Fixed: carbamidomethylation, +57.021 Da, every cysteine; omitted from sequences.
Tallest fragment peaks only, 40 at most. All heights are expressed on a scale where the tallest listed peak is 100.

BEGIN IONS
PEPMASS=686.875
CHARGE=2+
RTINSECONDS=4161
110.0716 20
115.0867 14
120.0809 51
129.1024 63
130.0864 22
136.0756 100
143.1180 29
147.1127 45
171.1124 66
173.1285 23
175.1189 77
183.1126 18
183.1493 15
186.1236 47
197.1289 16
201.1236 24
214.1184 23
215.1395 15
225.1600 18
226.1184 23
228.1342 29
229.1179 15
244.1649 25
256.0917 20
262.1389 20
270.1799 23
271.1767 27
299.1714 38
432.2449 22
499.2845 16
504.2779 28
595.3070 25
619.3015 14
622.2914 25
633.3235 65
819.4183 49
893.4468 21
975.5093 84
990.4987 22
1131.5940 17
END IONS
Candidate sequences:
- VAAGVGVTVDTLDR	99%
Formula: C58H101N17O21
Monoisotopic mass: 1371.7358 Da
Intensity explained: 37%
Bond coverage: 8 of 13
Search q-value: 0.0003
Order taken from the database: V1-A2, G6-V7, T8-V9, T11-D13
Peaks accounted for:
y1: 175.12
y4: 504.28
y5: 619.30
y7: 819.42
y9: 975.51
y11: 1131.59
b2: 171.11
b4: 299.17
a2: 143.12
a4: 271.18
internal-GVG: 214.12
internal-AGV: 228.13

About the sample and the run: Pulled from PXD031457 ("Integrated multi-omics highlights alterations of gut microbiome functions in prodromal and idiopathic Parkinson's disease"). Recorded for this sample: organism: human gut metagenome; material: feces. Cleaved with trypsin. Run on Q Exactive HF.